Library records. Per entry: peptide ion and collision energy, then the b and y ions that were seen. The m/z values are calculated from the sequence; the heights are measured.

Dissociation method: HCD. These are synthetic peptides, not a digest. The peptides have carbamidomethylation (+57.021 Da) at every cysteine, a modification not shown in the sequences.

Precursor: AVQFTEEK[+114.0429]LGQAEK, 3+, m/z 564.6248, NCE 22
147.113 2 = y1
171.113 31 = b2
276.155 1 = y2
299.171 14 = b3
323.182 1 = y6^2
347.193 2 = y3
444.251 6 = y7^2
446.240 2 = b4
475.251 2 = y4
508.772 3 = y8^2
524.259 4 = b8^2
532.273 21 = y5
547.287 1 = b5
573.293 5 = y9^2
580.801 2 = b9^2
623.817 15 = y10^2
645.357 12 = y6
697.352 52 = y11^2
761.381 100 = y12^2
810.915 4 = y13^2
887.495 2 = y7
1016.537 1 = y8
1047.510 2 = b8
1145.580 2 = y9
1246.627 1 = y10

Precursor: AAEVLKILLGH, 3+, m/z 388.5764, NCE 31
143.081 55 = b2
156.077 100 = y1
213.098 84 = y2
272.124 15 = b3
326.182 47 = y3
340.726 24 = y6^2
397.268 22 = y7^2
439.266 52 = y4
446.803 21 = y8^2
511.324 20 = y9^2
546.842 16 = y10^2
552.350 51 = y5
680.445 44 = y6
793.529 27 = y7
892.598 7 = y8

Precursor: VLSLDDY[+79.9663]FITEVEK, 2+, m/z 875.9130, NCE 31
147.113 21 = y1
213.160 91 = b2
276.155 22 = y2
300.192 39 = b3
375.224 36 = y3
504.266 27 = y4
605.314 79 = y5
669.779 8 = y10^2
718.398 23 = y6
726.321 12 = y11^2
865.467 55 = y7
1108.496 33 = y8
1223.523 53 = y9
1338.550 100 = y10
1451.634 30 = y11
1538.666 61 = y12

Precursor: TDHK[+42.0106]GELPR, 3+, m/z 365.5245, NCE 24
136.589 7 = y2^2
175.119 15 = y1
193.132 3 = y3^2
217.082 2 = b2
262.627 2 = b4^2
272.172 100 = y2
291.138 4 = b5^2
354.141 5 = b3
355.659 14 = b6^2
371.216 4 = y6^2
385.256 33 = y3
412.201 1 = b7^2
439.746 19 = y7^2
497.259 51 = y8^2
514.298 11 = y4
524.246 4 = b4
571.320 23 = y5
581.268 8 = b5
710.310 33 = b6
741.425 14 = y6

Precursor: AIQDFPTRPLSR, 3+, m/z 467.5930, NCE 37
175.119 20 = y1
185.128 9 = b2
262.151 2 = y2
313.187 2 = b3
314.698 2 = y5^2
365.222 5 = y6^2
413.748 32 = y7^2
472.288 23 = y4
487.283 100 = y8^2
544.796 19 = y9^2
608.825 46 = y10^2
665.367 2 = y11^2
826.489 2 = y7

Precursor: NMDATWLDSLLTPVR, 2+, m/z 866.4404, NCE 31
175.119 14 = y1
246.091 50 = b2
274.187 1 = y2
361.118 41 = b3
371.240 61 = y3
432.155 15 = b4
472.288 45 = y4
533.202 12 = b5
585.372 25 = y5
698.456 13 = y6
719.282 5 = b6
785.488 66 = y7
832.366 3 = b7
900.515 94 = y8
947.393 1 = b8
1013.599 100 = y9
1034.425 1 = b9
1199.678 97 = y10
1300.726 63 = y11
1371.763 28 = y12
1486.790 42 = y13

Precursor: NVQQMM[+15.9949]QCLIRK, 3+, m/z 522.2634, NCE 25
147.113 2 = y1
214.119 21 = b2
303.214 3 = y2
342.177 4 = b3
416.298 2 = y3
470.236 1 = b4
482.757 3 = y7^2
529.382 1 = y4
548.277 13 = y8^2
612.307 28 = y9^2
676.336 100 = y10^2
725.870 6 = y11^2
817.471 4 = y6
1095.547 1 = y8

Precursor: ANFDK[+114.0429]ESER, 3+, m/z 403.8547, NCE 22
175.119 8 = y1
186.087 33 = b2
196.100 3 = y3^2
304.162 9 = y2
333.156 4 = b3
345.664 3 = b5^2
381.691 24 = y5^2
391.194 52 = y3
439.204 18 = y6^2
448.183 5 = b4
512.738 100 = y7^2
520.236 37 = y4
569.760 29 = y8^2
762.374 6 = y5
877.401 9 = y6

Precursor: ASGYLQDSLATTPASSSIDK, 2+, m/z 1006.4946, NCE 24
147.113 1 = y1
262.140 4 = y2
379.161 6 = b4
462.256 3 = y4
492.245 8 = b5
549.288 3 = y5
620.304 6 = b6
636.320 3 = y6
735.331 6 = b7
760.876 2 = y15^2
804.410 39 = y8
817.418 4 = y16^2
822.363 4 = b8
905.457 21 = y9
927.460 2 = y18^2
935.447 8 = b9
1006.484 100 = b10
1077.542 32 = y11
1107.532 5 = b11
1190.626 9 = y12
1208.579 5 = b12
1277.658 11 = y13
1392.685 15 = y14
1520.744 11 = y15
1633.828 4 = y16

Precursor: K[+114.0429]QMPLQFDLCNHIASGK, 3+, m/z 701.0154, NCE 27
147.113 24 = y1
204.134 16 = y2
291.166 28 = y3
362.203 29 = y4
371.204 33 = b2
443.714 11 = y8^2
475.287 13 = y5
500.256 24 = y9^2
502.244 66 = b3
599.297 12 = b4
608.313 11 = b9^2
612.346 9 = y6
695.333 65 = y12^2
712.381 25 = b5
726.389 17 = y7
800.401 100 = y14^2
840.440 24 = b6
865.921 91 = y15^2
870.421 14 = b13^2
886.420 40 = y8
905.940 18 = b14^2
987.508 12 = b7
999.504 29 = y9
1102.535 16 = b8
1114.531 31 = y10
1261.599 28 = y11

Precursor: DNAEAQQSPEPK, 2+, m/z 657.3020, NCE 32
147.113 5 = y1
230.077 97 = b2
244.166 65 = y2
301.114 43 = b3
430.157 11 = b4
470.261 46 = y4
501.194 6 = b5
557.293 52 = y5
685.352 30 = y6
757.311 6 = b7
813.410 34 = y7
884.447 100 = y8
1013.490 39 = y9
1084.527 28 = y10

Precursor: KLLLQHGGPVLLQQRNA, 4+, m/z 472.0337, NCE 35
204.098 1 = y2
242.186 3 = b2
283.176 2 = b8^3
308.662 3 = y5^2
355.270 3 = b3
360.199 13 = y3
365.204 3 = y6^2
367.240 1 = b6^2
395.750 2 = b7^2
424.261 34 = b8^2
468.354 3 = b4
472.787 29 = b9^2
488.258 56 = y4
522.322 100 = b10^2
578.864 42 = b11^2
596.413 2 = b5
616.316 79 = y5
635.406 3 = b12^2
729.400 20 = y6
733.472 3 = b6
790.493 1 = b7
842.484 1 = y7
847.515 8 = b8
1043.636 5 = b10

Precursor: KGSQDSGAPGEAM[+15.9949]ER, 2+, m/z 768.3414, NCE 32
175.119 29 = y1
516.241 53 = b5
522.234 24 = y4
731.332 71 = b8
805.351 100 = y7
876.388 12 = y8
933.409 24 = y9
1014.449 18 = b11
1020.441 47 = y10
1135.468 24 = y11
1407.580 18 = y14

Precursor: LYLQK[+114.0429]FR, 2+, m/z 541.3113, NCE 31
175.119 6 = y1
277.155 34 = b2
322.187 11 = y2
346.696 2 = y4^2
390.239 3 = b3
403.238 9 = y5^2
484.769 4 = y6^2
564.325 26 = y3
692.384 58 = y4
805.468 100 = y5
968.531 21 = y6